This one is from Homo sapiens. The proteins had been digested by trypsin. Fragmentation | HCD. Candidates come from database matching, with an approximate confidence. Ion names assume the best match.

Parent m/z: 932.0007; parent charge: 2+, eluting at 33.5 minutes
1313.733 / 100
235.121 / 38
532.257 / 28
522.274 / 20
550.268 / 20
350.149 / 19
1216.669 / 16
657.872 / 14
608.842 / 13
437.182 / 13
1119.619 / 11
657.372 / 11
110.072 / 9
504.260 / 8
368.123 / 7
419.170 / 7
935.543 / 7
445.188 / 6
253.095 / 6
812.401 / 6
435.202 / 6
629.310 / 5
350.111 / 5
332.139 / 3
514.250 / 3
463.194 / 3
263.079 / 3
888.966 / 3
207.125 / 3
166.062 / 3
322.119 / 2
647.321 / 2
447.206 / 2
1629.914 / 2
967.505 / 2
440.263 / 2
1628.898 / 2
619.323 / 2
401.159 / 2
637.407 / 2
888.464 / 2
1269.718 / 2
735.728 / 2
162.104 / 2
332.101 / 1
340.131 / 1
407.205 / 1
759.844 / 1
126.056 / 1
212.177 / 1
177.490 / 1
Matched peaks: 110.072 [immonium H], 207.125 [a2], 235.121 [b2], 253.095 [int. HD], 322.119 [int. HDS-H2O], 332.139 [b3-H2O], 340.131 [int. HDS], 350.149 [b3], 419.170 [b4-H2O], 437.182 [b4], 440.263 [y4], 504.260 [b10-H2O^2+], 522.274 [a5], 532.257 [b5-H2O], 550.268 [b5], 608.842 [y12^2+], 619.323 [a6], 629.310 [b6-H2O], 647.321 [b6], 657.372 [y13^2+], 657.872 [y13^2+ iso1], 935.543 [y9], 1119.619 [y11], 1216.669 [y12], 1313.733 [y13], 1628.898 [y16], 1629.914 [y16 iso1]
Matches:
1. PHDSLPPPSPTTPVPAPR [0.90]
Modifications: none; Molecular formula: C84H131N23O25; Monoisotopic mass: 1861.9686 Da; Explained intensity: 85%; Backbone bonds with an ion: 8 of 17; From protein: Docking protein 2 (DOK2, O60496); Position in protein: 274-291; Observed mass: 1861.987 Da; Order not shown by the fragments: P1-H2, P8-S9, P10-V14, P15-R18